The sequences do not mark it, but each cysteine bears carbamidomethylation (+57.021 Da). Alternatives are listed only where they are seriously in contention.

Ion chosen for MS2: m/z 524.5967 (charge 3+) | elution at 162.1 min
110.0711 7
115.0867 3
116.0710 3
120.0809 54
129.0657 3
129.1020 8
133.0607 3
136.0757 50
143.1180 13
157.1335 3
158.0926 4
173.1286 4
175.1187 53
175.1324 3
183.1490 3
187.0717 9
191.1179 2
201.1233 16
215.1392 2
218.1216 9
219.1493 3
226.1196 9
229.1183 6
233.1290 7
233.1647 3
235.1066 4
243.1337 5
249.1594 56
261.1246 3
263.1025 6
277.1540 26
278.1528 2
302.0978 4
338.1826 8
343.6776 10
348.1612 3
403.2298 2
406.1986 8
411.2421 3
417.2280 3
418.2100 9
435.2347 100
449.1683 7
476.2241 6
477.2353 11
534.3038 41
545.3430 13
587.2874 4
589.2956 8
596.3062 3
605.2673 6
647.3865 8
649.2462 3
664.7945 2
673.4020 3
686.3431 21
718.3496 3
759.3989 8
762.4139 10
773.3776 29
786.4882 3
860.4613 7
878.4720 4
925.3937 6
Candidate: YIEAFGEDIVPYR (high)
Modifications: none
Theoretical neutral mass: 1570.7668 Da
Error: +1.0 ppm
Intensity explained: 70%
Precursor neutral mass: 1570.768 Da
Specificity: one end was not made by the enzyme
Order not shown by the fragments: Y1-I2, F5-E7
Peak assignments:
- F immonium, 120.0809
- Y immonium, 136.0757
- y1-NH3, 158.0926
- y1, 175.1187
- int. GE, 187.0717
- int. DI-CO, 201.1233
- int. IE-CO, 215.1392
- y3++, 218.1216
- int. DI, 229.1183
- int. PY-CO, 233.1290
- int. IE, 243.1337
- a2, 249.1594
- int. PY, 261.1246
- b2, 277.1540
- int. GED, 302.0978
- y2, 338.1826
- b3, 406.1986
- y3-NH3, 418.2100
- y3, 435.2347
- int. FGED, 449.1683
- b4, 477.2353
- y4, 534.3038
- y5, 647.3865
- y6, 762.4139
- b8, 925.3937

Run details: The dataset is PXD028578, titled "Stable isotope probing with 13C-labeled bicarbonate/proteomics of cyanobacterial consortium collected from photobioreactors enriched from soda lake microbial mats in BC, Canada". The sample originates from Phormidium sp. OSCR. Sample conditions: material: cell pellet; treatment: 13C-bicarbonate (2% 13C); setting: stirred photobioreactor, 16:8 h light:dark. The digestion used trypsin. Fragment spectra were generated by HCD and measured on Q Exactive.